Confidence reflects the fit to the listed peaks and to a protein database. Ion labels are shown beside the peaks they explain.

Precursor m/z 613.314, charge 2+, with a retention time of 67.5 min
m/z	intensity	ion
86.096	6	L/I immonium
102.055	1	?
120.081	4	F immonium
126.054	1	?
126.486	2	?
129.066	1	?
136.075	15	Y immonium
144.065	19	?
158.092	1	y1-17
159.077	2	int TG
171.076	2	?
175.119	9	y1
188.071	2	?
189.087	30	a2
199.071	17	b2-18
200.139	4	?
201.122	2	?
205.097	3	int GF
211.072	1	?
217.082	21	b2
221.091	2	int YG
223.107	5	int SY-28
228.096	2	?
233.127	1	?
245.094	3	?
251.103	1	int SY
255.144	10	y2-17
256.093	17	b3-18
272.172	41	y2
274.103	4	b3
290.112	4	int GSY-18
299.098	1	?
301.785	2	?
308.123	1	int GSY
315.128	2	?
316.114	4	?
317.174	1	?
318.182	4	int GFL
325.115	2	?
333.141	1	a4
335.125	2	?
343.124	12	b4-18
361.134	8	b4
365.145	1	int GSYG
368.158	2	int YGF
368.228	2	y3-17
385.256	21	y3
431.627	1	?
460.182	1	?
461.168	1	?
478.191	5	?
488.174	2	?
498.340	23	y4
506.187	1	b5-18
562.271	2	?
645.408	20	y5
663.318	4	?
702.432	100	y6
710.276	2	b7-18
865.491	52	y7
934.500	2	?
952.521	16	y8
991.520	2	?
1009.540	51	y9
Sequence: DTGSYGFLLPR
Reliability: very high, 99%
Chemical formula: C56H84N14O17
Matched intensity: 87%
Bonds covered: 9 of 10
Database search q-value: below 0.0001
From protein: Inactive metallocarboxypeptidase ECM14 (SMACR_07026, A0A8S8ZTP8)
Protein positions: 481-491
Organism: Sordaria macrospora
Order taken from the database: D1-T2

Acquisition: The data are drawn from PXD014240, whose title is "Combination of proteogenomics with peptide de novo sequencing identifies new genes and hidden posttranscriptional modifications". Organism of origin: Sordaria macrospora. Sample conditions: strain: R19027 (wild type); genotype: wild type; genome: PRJNA391581; material: mycelium; time: 7 days; medium: BMM liquid medium; method: trypsin digestion, pH 8. Cleaved with trypsin.